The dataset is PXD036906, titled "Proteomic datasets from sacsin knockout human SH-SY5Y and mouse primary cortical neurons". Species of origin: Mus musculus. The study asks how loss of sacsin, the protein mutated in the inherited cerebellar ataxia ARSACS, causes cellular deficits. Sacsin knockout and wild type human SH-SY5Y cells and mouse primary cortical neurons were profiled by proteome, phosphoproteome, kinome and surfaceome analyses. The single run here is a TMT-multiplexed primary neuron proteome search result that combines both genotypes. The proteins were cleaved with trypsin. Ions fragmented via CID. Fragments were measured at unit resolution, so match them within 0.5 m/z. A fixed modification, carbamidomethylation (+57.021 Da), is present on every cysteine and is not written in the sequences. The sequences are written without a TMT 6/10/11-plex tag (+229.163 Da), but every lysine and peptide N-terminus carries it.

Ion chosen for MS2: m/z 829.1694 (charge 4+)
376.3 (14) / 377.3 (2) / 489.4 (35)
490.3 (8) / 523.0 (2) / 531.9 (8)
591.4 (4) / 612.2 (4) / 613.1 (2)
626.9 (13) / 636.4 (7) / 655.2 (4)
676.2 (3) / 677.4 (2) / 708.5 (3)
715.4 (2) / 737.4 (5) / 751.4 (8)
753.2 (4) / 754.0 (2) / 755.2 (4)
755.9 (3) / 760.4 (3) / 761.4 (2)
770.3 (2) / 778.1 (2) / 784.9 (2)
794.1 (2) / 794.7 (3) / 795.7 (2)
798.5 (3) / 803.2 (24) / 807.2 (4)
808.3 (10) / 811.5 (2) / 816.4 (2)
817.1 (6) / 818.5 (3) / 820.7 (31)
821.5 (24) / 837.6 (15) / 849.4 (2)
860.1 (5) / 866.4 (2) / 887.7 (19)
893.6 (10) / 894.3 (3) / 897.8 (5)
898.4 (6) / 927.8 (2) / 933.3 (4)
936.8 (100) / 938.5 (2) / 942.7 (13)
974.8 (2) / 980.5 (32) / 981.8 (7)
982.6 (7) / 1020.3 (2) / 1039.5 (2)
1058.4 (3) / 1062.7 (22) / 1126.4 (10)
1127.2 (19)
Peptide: FAGAATHPAQAPCMPGPACEPVETFLK (99%)
Modified residues: only the fixed ones | Elemental formula: C142[13C]8H231N35[15N]2O41S3 | Theoretical neutral mass: 3312.6499 Da | Matched intensity: 32% | Cleavages seen: 9 of 26 | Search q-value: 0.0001 | Measured neutral mass: 3312.648 Da | Order taken from the database: F1-P8, A9-Q10, P12-M14, P15-G16, P17-E20, P21-T24
Identified fragments:
| m/z | ion |
|---|---|
| 376.3 | y1 |
| 489.4 | y2 |
| 490.3 | y2 13C |
| 531.9 | y7 2+ |
| 591.4 | b10 2+ |
| 626.9 | b11 2+ |
| 636.4 | y3 |
| 760.4 | y11 2+ |
| 820.7 | b14 2+ |
| 837.6 | y13 2+ |
| 982.6 | b8 |
| 1062.7 | y7 |
| 1126.4 | b20 2+ |